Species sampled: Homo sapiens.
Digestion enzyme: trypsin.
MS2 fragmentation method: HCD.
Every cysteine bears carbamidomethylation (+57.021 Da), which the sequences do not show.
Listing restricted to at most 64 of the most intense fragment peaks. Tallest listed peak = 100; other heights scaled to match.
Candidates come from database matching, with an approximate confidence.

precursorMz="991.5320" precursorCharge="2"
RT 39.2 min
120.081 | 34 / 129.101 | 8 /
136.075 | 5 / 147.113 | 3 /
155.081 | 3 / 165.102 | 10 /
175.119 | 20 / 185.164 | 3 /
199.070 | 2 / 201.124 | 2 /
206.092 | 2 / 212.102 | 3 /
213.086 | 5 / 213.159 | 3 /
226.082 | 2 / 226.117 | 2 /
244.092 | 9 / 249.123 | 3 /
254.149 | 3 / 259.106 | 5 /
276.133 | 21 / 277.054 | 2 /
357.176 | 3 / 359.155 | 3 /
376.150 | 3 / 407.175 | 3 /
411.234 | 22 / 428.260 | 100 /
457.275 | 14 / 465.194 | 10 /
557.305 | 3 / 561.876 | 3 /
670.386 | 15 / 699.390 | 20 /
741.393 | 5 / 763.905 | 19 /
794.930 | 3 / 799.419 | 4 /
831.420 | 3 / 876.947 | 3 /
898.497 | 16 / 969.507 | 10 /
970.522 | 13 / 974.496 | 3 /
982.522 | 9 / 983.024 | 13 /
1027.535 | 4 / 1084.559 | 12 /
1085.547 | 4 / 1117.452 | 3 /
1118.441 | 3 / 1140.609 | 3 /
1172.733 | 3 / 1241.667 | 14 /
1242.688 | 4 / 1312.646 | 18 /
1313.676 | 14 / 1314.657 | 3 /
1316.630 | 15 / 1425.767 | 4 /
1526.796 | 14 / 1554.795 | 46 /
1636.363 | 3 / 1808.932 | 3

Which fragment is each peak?
y1 +R = 175.12; y4 +PGV = 428.26; y5 +E = 557.31; y6 +I = 670.39; y7 +E = 799.42; y8 +V = 898.50; y9 +E = 1027.54; y10 +L = 1140.61; y11 +T = 1241.67; y12^2 +R = 699.39; y13 +E = 1526.80; y13^2 = 763.91; b2 +LV = 213.16; b6 = 741.39; b9 +TLE = 1084.56; b12 +VEI = 1425.77; b13 +E = 1554.80; y4-NH3 = 411.23; y15-NH3^2 = 876.95; a2 = 185.16; precursor-H2O^2 = 982.52; precursor-NH3^2 = 983.02; int. PG = 155.08; int. NE-H2O = 226.08; int. NE = 244.09; int. PGV = 254.15

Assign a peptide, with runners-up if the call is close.
#1 LVNEERTLEVEIEPGVR: high

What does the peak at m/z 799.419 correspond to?
m/z 799.419 = y7; the last 7 residues (EIEPGVR), charge 1+.